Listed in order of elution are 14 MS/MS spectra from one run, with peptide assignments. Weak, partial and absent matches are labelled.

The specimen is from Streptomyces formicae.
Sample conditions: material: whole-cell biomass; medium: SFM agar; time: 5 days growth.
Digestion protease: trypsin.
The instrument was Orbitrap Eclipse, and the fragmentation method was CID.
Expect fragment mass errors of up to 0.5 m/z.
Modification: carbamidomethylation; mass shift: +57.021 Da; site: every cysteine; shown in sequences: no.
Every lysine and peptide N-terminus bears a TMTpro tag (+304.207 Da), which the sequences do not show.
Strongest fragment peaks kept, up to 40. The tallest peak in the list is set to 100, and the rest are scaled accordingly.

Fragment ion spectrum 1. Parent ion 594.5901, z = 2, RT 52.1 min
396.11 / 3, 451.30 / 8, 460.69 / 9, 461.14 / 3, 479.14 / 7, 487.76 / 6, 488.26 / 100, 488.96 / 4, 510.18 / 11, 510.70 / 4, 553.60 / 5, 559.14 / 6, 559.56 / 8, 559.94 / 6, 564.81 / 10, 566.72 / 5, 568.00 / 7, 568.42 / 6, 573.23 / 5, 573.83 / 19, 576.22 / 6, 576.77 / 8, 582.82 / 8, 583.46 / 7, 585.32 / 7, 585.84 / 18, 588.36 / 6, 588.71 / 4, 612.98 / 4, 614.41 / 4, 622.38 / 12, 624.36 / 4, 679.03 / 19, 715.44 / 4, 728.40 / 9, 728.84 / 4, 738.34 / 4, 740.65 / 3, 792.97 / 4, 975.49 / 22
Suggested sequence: unknown

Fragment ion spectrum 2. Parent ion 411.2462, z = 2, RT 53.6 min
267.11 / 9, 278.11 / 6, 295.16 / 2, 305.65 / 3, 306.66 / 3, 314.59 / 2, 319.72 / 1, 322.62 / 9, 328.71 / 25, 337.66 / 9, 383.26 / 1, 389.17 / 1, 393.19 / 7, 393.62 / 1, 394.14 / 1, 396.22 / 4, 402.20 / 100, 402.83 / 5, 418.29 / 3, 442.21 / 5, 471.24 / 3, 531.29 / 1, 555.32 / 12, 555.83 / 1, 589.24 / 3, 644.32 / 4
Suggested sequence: not identified

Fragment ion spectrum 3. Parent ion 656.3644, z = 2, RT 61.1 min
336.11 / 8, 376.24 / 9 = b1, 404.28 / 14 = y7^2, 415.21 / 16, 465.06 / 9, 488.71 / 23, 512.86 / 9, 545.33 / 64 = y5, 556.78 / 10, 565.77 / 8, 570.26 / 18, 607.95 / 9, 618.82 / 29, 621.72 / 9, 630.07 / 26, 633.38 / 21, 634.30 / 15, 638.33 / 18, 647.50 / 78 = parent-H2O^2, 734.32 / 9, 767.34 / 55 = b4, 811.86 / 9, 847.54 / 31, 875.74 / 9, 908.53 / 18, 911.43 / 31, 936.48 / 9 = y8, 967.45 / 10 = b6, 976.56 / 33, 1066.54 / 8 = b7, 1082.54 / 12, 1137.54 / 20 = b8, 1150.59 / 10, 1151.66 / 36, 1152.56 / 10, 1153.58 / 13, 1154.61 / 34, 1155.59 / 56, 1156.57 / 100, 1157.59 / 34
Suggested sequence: AEFDTVVAR
How sure: strong
Chemical formula: C52[13C]7H95N13[15N]2O18 | Theoretical neutral mass: 1310.7155 Da | Precursor error: -1.0 ppm | Share of listed intensity explained: 28% | Stretches of unproven order: F3-D4, T5-V6

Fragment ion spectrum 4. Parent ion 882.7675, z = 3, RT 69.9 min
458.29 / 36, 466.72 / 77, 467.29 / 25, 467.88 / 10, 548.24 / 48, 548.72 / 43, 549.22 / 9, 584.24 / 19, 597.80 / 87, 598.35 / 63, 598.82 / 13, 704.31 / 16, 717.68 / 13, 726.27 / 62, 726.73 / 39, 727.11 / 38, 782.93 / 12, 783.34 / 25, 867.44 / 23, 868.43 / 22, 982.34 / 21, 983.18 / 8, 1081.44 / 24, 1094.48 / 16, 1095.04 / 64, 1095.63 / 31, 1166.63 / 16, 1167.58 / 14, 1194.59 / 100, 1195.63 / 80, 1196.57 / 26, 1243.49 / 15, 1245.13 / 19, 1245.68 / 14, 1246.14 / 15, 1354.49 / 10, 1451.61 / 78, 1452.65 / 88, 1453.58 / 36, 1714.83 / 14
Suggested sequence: no reliable match

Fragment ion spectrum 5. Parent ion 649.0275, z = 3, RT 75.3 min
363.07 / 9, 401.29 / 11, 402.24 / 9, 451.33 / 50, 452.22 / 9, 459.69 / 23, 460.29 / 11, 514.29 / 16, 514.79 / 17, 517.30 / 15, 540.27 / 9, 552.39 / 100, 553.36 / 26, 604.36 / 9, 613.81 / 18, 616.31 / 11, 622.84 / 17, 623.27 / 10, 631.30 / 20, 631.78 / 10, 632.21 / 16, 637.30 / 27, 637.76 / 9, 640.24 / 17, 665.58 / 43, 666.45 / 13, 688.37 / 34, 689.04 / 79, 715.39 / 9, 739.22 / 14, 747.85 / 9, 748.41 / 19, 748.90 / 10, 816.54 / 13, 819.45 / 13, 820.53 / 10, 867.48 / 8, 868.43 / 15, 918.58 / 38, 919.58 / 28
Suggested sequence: unassigned

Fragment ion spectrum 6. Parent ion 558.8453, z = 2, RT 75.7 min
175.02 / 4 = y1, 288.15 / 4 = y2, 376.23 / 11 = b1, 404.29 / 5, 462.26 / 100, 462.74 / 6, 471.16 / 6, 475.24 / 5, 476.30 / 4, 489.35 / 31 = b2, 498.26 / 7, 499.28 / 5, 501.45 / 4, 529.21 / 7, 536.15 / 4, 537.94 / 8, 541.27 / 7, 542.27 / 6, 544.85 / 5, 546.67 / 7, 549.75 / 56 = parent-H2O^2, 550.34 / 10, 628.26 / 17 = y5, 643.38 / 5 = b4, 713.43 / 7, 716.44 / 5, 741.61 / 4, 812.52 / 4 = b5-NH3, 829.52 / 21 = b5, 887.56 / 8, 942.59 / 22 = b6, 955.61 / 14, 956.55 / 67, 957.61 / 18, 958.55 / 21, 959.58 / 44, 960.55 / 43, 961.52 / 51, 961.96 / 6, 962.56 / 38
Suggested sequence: AIPGWLR
How sure: moderate

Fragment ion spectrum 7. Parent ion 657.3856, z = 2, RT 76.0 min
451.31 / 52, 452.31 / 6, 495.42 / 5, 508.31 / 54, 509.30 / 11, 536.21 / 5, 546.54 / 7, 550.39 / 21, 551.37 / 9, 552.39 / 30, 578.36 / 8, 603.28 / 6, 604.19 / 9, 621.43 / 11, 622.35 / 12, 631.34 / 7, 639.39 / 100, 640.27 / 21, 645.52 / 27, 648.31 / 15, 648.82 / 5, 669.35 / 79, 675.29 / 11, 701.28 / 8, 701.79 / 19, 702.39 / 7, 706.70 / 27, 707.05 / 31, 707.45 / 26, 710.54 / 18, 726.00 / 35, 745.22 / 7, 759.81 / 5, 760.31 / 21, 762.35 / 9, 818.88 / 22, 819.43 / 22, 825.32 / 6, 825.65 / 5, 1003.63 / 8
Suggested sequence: no confident match

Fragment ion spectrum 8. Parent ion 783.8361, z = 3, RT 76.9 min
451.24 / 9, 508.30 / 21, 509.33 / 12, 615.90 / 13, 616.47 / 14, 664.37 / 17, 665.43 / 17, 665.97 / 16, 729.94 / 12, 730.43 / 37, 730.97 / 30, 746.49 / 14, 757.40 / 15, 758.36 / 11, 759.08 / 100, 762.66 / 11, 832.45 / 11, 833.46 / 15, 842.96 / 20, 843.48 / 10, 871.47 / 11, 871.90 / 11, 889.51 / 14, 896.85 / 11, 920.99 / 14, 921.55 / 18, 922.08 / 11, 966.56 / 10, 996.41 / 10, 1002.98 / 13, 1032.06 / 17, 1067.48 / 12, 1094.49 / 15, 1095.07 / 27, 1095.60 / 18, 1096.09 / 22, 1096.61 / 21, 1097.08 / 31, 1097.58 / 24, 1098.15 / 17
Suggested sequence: no peptide assigned

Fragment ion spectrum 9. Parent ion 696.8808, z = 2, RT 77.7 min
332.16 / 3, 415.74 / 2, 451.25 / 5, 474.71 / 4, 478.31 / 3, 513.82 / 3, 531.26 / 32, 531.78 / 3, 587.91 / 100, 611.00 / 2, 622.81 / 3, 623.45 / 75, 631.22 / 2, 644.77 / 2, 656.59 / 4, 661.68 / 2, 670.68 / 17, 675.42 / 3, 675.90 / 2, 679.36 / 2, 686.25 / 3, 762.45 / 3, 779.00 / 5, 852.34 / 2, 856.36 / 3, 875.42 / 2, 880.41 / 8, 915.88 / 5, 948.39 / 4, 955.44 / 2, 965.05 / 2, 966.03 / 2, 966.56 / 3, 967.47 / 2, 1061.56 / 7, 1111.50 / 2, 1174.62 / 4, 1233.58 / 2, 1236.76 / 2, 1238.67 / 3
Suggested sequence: no confident match

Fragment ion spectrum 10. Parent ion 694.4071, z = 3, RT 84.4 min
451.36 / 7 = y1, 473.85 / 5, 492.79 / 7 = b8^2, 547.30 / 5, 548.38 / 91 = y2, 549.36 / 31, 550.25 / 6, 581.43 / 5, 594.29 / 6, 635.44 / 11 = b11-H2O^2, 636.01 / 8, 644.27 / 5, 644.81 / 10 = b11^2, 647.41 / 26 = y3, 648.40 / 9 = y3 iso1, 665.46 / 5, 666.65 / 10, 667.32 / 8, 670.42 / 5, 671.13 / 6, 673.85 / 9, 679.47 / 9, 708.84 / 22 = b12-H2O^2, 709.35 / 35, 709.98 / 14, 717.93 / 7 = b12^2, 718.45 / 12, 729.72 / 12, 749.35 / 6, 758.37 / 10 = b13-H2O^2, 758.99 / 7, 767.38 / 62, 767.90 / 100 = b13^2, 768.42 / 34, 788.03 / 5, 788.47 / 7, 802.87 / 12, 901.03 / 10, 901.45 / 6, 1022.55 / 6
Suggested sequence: LPANGGVAMATFVPK
How sure: strong
Chemical formula: C83[13C]14H159N19[15N]4O24S | Theoretical neutral mass: 2080.2000 Da | Precursor error: -0.3 ppm | Share of listed intensity explained: 46% | Stretches of unproven order: L1-A8, M9-T11

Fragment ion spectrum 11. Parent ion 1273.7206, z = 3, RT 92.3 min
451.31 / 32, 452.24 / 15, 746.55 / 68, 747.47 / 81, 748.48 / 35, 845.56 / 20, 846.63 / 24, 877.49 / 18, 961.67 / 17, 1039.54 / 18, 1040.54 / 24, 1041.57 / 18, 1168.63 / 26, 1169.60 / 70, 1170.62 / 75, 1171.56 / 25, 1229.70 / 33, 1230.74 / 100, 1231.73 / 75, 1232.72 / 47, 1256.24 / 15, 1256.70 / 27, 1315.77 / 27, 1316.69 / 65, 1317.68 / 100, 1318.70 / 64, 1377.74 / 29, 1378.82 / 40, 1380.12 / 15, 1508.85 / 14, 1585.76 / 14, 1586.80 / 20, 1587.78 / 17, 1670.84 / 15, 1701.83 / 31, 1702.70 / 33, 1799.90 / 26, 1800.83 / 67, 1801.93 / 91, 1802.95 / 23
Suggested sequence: none found

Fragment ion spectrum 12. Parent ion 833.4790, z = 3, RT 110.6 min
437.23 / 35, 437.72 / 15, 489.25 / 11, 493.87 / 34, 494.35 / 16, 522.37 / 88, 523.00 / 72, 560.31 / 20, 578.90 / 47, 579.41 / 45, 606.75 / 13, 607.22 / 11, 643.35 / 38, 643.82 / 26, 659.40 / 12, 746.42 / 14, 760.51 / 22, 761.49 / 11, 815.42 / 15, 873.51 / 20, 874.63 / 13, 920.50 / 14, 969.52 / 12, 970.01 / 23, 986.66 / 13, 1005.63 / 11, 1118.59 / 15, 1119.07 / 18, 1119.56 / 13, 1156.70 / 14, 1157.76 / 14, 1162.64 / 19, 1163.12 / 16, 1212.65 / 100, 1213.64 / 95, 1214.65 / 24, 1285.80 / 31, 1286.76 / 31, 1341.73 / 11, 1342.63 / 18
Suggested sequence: none found

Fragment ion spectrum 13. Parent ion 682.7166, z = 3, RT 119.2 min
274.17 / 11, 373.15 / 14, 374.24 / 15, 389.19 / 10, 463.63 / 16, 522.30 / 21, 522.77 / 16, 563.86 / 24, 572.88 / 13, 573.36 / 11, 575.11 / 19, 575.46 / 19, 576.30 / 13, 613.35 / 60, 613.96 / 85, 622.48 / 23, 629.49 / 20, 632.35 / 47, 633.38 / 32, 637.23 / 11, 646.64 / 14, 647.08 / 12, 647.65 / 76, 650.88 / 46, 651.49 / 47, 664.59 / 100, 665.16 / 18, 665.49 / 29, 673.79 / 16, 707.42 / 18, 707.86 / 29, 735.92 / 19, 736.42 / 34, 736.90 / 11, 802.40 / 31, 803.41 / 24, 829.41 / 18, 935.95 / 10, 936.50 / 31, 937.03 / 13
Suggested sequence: none found

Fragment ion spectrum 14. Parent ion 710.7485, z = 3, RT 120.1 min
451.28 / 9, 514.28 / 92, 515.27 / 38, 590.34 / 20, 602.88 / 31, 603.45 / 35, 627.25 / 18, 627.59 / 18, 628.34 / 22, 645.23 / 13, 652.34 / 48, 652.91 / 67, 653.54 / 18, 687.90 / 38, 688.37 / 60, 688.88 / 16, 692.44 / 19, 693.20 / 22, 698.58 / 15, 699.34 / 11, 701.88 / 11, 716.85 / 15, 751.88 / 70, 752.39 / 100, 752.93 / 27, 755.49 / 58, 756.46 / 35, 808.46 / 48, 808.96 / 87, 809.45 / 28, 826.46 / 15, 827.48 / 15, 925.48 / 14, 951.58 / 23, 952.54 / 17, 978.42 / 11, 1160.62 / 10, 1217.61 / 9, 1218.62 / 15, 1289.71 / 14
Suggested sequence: unassigned